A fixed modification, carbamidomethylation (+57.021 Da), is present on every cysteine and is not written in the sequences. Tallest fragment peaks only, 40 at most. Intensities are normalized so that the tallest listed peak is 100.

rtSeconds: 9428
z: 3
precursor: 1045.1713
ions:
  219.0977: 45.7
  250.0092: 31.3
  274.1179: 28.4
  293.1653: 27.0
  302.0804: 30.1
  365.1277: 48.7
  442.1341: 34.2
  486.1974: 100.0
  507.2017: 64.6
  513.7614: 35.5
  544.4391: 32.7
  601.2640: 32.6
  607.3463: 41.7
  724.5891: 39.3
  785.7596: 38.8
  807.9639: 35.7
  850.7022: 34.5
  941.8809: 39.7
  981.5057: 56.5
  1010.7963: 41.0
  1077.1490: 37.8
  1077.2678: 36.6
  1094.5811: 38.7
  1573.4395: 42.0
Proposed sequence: GFCAAPSWDPVTGWGTPNYPELLATLLAE [0.60] / other [0.40]
Measured neutral mass: 3132.492 Da
Peak identities: 219.0977 y2, 365.1277 b3, 507.2017 b5

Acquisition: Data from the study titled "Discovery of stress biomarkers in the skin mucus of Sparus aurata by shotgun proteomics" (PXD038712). The sample under study is from Sparus aurata. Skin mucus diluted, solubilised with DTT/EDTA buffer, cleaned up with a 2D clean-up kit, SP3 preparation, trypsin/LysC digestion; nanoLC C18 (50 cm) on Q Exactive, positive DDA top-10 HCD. Cleaved with trypsin. The mass spectrometer used for acquisition was Q Exactive.